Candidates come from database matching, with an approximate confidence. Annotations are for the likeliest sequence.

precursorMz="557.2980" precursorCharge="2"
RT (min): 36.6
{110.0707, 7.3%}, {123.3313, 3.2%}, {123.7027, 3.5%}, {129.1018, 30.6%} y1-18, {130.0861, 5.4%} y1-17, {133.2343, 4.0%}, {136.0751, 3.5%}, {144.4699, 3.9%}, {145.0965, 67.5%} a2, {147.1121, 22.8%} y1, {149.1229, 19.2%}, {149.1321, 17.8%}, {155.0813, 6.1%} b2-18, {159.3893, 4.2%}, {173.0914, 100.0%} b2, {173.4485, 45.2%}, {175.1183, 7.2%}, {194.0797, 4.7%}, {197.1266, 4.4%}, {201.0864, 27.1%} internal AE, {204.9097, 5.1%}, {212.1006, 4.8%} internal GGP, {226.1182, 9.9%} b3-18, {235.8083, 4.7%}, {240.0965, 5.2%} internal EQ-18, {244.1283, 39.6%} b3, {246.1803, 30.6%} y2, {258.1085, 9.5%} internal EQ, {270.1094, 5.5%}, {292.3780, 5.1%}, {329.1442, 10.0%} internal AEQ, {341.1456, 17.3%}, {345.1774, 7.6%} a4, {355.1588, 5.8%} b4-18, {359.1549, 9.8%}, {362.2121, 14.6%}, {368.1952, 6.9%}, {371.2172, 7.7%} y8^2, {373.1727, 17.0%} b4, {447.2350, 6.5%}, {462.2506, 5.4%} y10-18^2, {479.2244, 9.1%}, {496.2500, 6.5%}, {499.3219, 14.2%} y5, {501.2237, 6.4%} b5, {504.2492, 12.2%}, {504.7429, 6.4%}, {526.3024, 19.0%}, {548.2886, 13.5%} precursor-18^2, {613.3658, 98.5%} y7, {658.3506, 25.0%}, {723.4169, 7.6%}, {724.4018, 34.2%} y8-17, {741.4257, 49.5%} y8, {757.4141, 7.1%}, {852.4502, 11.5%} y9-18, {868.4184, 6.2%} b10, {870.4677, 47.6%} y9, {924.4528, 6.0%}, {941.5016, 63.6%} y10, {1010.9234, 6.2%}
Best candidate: TAAEQGGPGVVK
Certainty: very strong, 99%
PTMs: none
Elemental formula: C47H80N14O17
Precursor mass error: -1.0 ppm
Intensity explained: 71%
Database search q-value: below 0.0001
Protein's organism: [Clostridium] asparagiforme
Measured neutral mass: 1112.581 Da
Order not fixed by the main ion series: T1-A2, P8-V10

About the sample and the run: The peptides come from proteins digested with trypsin. MS/MS acquired on Orbitrap Fusion.